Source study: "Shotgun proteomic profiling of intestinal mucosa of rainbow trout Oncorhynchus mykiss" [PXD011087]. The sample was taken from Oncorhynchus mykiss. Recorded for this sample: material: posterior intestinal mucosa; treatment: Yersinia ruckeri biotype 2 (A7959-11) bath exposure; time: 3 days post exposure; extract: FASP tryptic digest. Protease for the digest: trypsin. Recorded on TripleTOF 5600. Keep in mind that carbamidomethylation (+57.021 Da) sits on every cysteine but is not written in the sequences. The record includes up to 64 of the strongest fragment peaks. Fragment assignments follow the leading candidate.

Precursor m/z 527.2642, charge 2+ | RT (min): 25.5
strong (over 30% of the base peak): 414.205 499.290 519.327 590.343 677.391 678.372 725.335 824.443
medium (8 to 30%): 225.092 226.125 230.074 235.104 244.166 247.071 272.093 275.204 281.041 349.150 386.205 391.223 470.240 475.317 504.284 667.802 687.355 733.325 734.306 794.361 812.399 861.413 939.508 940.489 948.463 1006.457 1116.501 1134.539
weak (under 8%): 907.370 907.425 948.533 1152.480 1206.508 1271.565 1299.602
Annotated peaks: y2+ +KK at 275.204; y4+ +SL at 475.317; y5+ +D at 590.343; y7+ +FS at 824.443; y8++ +D at 470.240; b3+ +GGD at 230.074
Possible peptides:
- GGDFSDSLKK (confidence 99%)
Modifications: none
Precursor error: +0.0 ppm
Bonds covered: 5 of 9
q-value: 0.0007
Neutral mass: 1052.514 Da